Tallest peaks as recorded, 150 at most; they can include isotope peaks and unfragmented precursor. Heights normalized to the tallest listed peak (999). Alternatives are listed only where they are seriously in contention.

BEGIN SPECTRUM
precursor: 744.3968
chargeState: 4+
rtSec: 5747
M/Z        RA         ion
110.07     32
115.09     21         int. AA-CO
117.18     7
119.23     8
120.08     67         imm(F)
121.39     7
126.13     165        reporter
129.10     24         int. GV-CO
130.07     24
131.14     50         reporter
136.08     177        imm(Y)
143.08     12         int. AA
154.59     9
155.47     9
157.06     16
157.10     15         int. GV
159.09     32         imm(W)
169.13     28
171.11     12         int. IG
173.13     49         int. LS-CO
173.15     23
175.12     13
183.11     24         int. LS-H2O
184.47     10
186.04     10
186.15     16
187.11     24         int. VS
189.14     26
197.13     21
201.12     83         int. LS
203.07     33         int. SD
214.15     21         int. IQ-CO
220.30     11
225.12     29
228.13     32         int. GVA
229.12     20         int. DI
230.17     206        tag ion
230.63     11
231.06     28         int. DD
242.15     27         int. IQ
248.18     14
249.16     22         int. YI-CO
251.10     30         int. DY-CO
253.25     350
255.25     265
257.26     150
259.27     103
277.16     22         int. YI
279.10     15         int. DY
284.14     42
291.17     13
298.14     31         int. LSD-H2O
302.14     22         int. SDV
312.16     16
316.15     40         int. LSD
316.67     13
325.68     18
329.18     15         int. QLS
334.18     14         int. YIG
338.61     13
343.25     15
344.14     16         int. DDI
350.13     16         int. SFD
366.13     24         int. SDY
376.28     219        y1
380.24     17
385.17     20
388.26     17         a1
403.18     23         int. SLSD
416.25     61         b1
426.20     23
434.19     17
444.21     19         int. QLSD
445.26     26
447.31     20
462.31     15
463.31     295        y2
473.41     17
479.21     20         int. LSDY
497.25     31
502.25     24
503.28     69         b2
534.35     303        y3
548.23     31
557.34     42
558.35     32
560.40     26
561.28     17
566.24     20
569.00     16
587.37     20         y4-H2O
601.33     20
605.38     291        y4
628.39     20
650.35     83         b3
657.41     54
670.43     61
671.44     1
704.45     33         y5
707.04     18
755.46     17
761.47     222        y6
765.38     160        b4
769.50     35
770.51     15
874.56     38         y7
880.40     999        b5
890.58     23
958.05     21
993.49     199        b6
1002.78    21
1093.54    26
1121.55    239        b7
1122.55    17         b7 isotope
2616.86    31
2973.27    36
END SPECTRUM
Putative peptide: (tmt)-WSFDDIQLSDVSLSDYIGVAASK(tmt), probability 90%
Mods: a TMT 6/10/11-plex tag on the N-terminus and a TMT 6/10/11-plex tag on K23
Formula: C129[13C]8H210N28[15N]2O43
Precursor mass error: +6.8 ppm
Bond coverage: 14 of 22
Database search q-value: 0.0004
Source protein: Ribosomal protein S5 (KIW84_062458, A0A9D4W5X4)
Protein's organism: Pisum sativum
Measured neutral mass: 2973.558 Da
Order not shown by the fragments: L8-Y16

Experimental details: The sample was prepared from Lathyrus oleraceus subsp. oleraceus. Conditions of this sample: material: seed protein isolate. The digestion used trypsin. The peptides were measured on Q Exactive.